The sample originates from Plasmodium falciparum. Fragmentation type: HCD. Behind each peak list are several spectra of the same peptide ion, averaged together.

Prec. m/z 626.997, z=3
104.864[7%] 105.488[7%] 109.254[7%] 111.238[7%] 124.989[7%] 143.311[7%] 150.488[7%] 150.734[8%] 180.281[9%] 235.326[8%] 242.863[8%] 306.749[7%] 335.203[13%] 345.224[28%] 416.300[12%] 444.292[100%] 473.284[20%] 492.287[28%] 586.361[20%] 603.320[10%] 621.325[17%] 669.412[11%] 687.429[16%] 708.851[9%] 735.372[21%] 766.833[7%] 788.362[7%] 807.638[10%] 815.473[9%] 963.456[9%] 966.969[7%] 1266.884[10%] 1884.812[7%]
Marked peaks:
  492.287 y3
  345.224 b2
  735.372 y5
  586.361 b4
  473.284 b3
  621.325 y4
  687.429 b5
  669.412 b5-H2O
  603.320 y4-H2O
  815.473 b6
Potential peptides:
1. (itraq4)-ISQLTQSNQNESNK(itraq4) - 99%
Modifications: an iTRAQ 4-plex tag on the N-terminus and an iTRAQ 4-plex tag on K14 | Chemical formula: C71[13C]6H131N23[15N]2O29 | Calculated mass: 1877.9687 Da | Explained intensity: 39% | Residues whose order the peaks leave open: I1-S2, S7-Q9, S12-K14